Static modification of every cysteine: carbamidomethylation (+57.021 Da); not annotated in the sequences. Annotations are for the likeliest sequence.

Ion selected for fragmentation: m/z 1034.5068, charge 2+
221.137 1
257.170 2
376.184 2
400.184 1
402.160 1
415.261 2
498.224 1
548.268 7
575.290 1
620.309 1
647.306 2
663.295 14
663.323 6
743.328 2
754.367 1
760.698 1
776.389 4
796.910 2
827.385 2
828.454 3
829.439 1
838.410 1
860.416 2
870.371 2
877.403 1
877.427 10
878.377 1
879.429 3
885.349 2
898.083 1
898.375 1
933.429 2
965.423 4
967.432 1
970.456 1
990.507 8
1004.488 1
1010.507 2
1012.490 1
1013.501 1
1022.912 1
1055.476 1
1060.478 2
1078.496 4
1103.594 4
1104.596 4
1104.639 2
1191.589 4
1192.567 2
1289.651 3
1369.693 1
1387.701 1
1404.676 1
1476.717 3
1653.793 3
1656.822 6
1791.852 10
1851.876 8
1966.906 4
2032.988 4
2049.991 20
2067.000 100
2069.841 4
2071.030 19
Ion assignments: y3 = 376.184, TNAD internal = 402.160, y5 = 548.268, b5-18 = 575.290, b6-17 = 647.306, y6 = 663.295, y7 = 776.389, y8 = 877.427, b9 = 965.423, y9 = 990.507, b10-18 = 1060.478, b10 = 1078.496, y10 = 1103.594, y10 iso1 = 1104.596, b11 = 1191.589, y12 = 1289.651, b13-18 = 1387.701, y13 = 1404.676, y17 = 1791.852
Likeliest peptide: LYTTNADGELITIDTADNK
Probability: 99%
Molecular formula: C88H142N22O35
Calculated monoisotopic mass: 2067.0008 Da
Precursor mass error: -0.8 ppm
Intensity explained: 27%
Cleavages seen: 10 of 18
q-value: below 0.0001
Protein: Uncharacterized protein YncE (yncE, Q8X9X2)
Precursor neutral mass: 2066.999 Da
Order not shown by the fragments: L1-Y2, T3-A6, G8-E9, T15-A16, D17-K19

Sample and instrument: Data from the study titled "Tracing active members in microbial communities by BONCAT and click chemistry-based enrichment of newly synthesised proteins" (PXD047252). Species in the dataset: Saccharomyces cerevisiae and Escherichia coli str. K-12 substr. W3110. The study develops a workflow to enrich newly synthesised proteins labelled by BONCAT (azidohomoalanine) using click chemistry and streptavidin affinity capture for metaproteomics. It was tested on a mixture of AHA-labelled E. coli shifted from glucose to lactose and unlabelled yeast. It was then applied to a laboratory biogas reactor community shifted from glucose to ethanol. Digestion protease: trypsin. Instrument for these spectra: Bruker Daltonics timsTOF series.